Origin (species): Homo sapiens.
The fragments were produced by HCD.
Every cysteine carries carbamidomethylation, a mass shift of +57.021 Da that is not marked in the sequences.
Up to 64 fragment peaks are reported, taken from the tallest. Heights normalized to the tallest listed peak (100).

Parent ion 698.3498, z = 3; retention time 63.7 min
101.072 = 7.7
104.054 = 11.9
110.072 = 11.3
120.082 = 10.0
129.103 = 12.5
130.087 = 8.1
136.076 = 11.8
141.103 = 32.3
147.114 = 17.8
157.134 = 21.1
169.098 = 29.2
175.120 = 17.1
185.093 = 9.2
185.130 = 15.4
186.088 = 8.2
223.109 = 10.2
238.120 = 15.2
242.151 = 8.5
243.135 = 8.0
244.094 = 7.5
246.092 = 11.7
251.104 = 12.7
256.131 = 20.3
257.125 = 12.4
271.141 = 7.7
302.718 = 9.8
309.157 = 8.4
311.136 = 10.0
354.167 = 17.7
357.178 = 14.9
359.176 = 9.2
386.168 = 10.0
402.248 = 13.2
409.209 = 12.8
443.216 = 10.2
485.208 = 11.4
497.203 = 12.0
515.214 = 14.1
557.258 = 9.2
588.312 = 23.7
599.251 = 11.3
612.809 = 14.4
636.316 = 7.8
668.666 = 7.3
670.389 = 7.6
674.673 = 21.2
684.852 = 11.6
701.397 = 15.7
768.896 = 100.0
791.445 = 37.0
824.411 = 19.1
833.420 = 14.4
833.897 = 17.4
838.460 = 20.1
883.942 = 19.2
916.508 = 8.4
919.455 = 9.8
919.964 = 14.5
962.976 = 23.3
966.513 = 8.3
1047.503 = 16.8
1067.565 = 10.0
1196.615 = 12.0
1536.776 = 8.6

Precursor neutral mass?
The m/z less the proton mass (1.00728), all multiplied by 3, is 2092.028 Da.

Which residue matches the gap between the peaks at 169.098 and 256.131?
The spacing comes out at 87.033. That corresponds to serine (S), residue mass 87.032.

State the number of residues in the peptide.
It contains 20 residues.

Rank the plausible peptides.
APSATQ(deam)PATAETQHIADQVR - very high

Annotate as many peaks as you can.
y14++ (768.90), a2 (141.10), b2 (169.10), y5 (588.31), y18++ (962.98), y19+++ (674.67), internal-IA-CO (157.13), b3 (256.13), y7 (838.46), y16++ (883.94), y15-H2O++ (824.41), y1 (175.12), y6 (701.40), internal-IA (185.13), b3-H2O (238.12), internal-PSAT (357.18), y17++ iso1 (919.96), y15++ (833.42), y3 (402.25), y10 (1196.62), y12++ (684.85), immonium H (110.07), y9 (1067.57), y17++ (919.46), b6 (557.26), internal-PS (185.09), y14 (1536.78), b4-H2O (309.16), y8 (966.51), immonium Q (101.07), internal-DQ (244.09)